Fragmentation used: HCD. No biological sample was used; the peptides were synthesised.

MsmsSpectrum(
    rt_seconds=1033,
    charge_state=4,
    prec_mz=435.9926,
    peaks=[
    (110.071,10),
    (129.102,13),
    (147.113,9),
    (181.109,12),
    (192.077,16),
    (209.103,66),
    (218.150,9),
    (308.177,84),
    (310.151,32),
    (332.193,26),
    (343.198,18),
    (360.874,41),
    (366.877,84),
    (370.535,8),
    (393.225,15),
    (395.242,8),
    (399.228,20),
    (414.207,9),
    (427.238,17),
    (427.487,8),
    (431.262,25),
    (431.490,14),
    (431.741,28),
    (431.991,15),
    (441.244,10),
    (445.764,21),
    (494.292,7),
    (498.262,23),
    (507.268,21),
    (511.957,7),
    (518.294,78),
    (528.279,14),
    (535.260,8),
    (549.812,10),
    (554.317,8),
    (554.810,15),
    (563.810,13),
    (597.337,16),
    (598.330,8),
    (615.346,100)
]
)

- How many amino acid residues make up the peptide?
  Length: 16 residues.

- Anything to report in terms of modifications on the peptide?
  No, nothing to report.

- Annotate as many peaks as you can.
  147.113 (y(1)), 218.150 (y(2)), 332.193 (y(3)), 431.262 (y(4)), 518.294 (y(5)), 615.346 (y(6)), 308.177 (y(6)^2), 554.317 (y(10)^2), 209.103 (b(2)), 310.151 (b(3)), 535.260 (b(5)), 507.268 (b(9)^2), 563.810 (b(10)^2), 129.102 (y(1)-H2O), 597.337 (y(6)-H2O), 441.244 (b(8)-H2O^2), 498.262 (b(9)-H2O^2), 554.810 (b(10)-H2O^2), 181.109 (a(2)), 431.490 (p-H2O^4), 431.741 (p-NH3^4), 110.071 (immonium H), 431.991 (p-NH3^4 isotope)

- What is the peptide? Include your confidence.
  AHTPQVHKNIPSVNAK (confidence 99%)

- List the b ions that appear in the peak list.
  b2, b3, b5, b9 and b10.